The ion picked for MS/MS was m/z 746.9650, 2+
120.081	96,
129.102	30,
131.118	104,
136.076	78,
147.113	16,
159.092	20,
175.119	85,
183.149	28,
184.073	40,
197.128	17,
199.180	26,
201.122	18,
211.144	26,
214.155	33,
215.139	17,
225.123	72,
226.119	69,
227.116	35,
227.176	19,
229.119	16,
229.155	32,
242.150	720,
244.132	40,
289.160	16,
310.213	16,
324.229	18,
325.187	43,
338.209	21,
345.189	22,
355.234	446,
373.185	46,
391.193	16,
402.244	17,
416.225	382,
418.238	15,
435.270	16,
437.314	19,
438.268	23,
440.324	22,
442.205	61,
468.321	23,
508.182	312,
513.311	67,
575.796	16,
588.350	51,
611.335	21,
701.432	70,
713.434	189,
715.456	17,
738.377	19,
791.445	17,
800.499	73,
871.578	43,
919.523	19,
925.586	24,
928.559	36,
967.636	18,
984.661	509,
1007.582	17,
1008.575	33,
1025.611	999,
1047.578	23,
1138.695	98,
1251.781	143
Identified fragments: 175.119 -> y1 | 289.160 -> y2 | 402.244 -> y3 | 588.350 -> y5 | 701.432 -> y6 | 800.499 -> y7 | 928.559 -> y8 | 1025.611 -> y9 | 513.311 -> y9++ | 1138.695 -> y10 | 1251.781 -> y11 | 242.150 -> b2 | 355.234 -> b3 | 468.321 -> b4 | 1008.575 -> y9-NH3 | 225.123 -> b2-NH3 | 338.209 -> b3-NH3 | 214.155 -> a2 | 440.324 -> a4 | 183.149 -> int(LP-CO) | 199.180 -> int(LL-CO) | 201.122 -> int(LS) | 211.144 -> int(LP) | 226.119 -> int(PQ) | 227.176 -> int(LL) | 324.229 -> int(LLP) | 325.187 -> int(PQV) | 438.268 -> int(LPQV)
Top candidate: LQLLPQVLSVLNR
Confidence in the match: firm
Alternatives: none in contention
PTMs: none
Formula: C68H121N19O18
Explained intensity: 58%
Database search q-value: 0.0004
Source protein: Transcription factor iws1 (IWS1, A0ABP0D5A1)
Order not shown by the fragments: L1-Q2, S9-V10

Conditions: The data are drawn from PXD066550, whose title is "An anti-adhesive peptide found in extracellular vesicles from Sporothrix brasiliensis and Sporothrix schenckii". The analysed material came from Sporothrix sp. Digestion: trypsin. Recorded with HCD fragmentation (instrument: Orbitrap Exploris 480).